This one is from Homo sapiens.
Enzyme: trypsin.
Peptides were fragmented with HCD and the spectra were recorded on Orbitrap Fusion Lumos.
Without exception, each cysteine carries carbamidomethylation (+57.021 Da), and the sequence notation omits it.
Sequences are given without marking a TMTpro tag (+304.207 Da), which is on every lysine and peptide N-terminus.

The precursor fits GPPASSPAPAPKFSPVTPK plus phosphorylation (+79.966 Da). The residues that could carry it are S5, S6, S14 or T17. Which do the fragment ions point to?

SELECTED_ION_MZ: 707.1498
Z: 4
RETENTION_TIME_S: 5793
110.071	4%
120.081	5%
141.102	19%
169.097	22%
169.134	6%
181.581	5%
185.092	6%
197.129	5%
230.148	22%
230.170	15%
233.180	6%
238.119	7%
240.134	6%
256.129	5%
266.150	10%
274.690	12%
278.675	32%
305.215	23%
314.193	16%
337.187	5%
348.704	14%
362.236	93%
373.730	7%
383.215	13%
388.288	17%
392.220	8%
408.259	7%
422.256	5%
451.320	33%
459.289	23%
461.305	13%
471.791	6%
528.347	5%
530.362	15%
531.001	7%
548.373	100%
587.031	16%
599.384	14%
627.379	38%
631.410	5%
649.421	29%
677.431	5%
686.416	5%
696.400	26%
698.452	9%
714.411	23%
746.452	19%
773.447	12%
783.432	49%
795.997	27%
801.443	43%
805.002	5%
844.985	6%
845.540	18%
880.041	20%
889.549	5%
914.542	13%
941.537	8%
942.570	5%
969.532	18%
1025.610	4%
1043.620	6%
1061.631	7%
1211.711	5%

y3 at 649.421 and y5 at 845.540 will fit S14 but will not fit T17. When tested against b6 at 801.443, y9^2+ at 844.985 and b8 at 969.532, the placement at S14 holds and the placement at S6 does not. When tested against b5 at 714.411, b6 at 801.443 and b8 at 969.532, the placement at S14 holds and the placement at S5 does not. Result: site S14, GPPASSPAPAPKFS(ph)PVTPK.

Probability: 99%
Fragment matches: 120.081 (imm F), 141.102 (int PA-CO), 169.097 (int PA), 169.134 (int PV-CO), 185.092 (int SP), 197.129 (int PV), 238.119 (int PAS-H2O), 240.134 (int APA), 256.129 (int PAS), 266.150 (int PPA), 274.690 (y2^2+), 305.215 (intact tag), 337.187 (int PAPA), 362.236 (b1), 451.320 (y1), 459.289 (b2), 528.347 (a3), 530.362 (y2-H2O), 548.373 (y2), 599.384 (a4), 627.379 (b4), 631.410 (y3-H2O), 649.421 (y3), 677.431 (int PKF), 686.416 (a5), 696.400 (b5-H2O), 698.452 (int PAPK), 714.411 (b5), 773.447 (a6), 783.432 (b6-H2O), 795.997 (y9-H3PO4^2+), 801.443 (b6), 844.985 (y9^2+), 845.540 (y5), 880.041 (y11-H3PO4^2+), 941.537 (a8), 969.532 (b8), 1061.631 (y7-H3PO4)